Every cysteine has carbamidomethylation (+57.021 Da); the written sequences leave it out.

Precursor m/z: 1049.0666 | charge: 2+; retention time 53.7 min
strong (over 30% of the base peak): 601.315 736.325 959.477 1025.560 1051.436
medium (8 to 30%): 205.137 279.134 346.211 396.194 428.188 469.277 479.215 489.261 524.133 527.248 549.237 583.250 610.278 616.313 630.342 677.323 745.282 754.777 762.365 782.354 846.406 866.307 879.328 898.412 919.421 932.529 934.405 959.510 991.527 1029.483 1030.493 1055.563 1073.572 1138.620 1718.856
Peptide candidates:
- IVQQM(ox)TEIIPGLQGDLPTK | 90%
Modified residues: oxidation on M5
Theoretical neutral mass: 2096.1187 Da
Error: -0.0 ppm
Backbone bonds with an ion: 6 of 18
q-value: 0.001
Residues whose order the peaks leave open: I1-Q4, T6-E7, P10-Q13, G14-K19
Marked peaks:
469.277,b4
616.313,b5
630.342,y6
846.406,b7
959.477,b8
1025.560,y10
1055.563,b9-NH3

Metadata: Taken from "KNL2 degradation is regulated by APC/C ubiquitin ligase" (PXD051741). Sample: Arabidopsis thaliana. Sample conditions: extract: IgG bead affinity purification, in-gel tryptic digest. Digestion of the proteins employed trypsin. The measurements were made on maXis.